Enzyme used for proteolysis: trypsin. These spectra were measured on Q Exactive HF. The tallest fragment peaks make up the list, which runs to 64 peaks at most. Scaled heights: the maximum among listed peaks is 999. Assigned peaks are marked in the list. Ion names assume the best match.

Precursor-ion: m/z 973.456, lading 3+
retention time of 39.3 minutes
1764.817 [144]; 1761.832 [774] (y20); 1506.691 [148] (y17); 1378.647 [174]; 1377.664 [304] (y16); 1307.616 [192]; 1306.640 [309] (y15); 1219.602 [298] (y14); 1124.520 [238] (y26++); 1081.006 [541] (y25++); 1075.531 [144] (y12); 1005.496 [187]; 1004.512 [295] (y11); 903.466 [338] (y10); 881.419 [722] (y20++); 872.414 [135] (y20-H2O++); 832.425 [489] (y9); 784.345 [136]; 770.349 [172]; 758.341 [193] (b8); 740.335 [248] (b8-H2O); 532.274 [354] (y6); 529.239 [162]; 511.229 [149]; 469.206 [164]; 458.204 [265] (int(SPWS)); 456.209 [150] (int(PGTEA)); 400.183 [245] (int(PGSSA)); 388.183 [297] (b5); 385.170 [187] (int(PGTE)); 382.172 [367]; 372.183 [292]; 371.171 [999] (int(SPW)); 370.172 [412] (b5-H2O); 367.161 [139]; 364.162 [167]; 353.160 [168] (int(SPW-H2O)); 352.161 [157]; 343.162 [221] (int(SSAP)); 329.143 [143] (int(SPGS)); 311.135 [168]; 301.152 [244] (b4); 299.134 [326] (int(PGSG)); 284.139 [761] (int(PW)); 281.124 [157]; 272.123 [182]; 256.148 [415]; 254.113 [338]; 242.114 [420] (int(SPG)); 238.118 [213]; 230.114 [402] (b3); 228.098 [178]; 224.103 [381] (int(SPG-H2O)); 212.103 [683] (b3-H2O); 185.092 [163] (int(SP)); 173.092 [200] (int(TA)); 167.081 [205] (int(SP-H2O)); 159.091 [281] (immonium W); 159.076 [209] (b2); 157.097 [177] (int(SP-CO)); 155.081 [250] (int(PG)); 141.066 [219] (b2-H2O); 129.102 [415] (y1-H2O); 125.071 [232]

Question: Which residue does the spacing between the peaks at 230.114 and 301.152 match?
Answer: Difference 71.038, in line with alanine (A) (residue mass 71.037).

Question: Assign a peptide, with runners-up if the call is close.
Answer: {"GTAASPWSPGSSAPGTEASGSATAGSRPGSGSK": "high, 99%"}

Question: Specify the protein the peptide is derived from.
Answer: Uncharacterized protein (ALT_0100, A0AAN4PAF7, Aspergillus lentulus), residues 135 to 167 (shared; other genes: 2).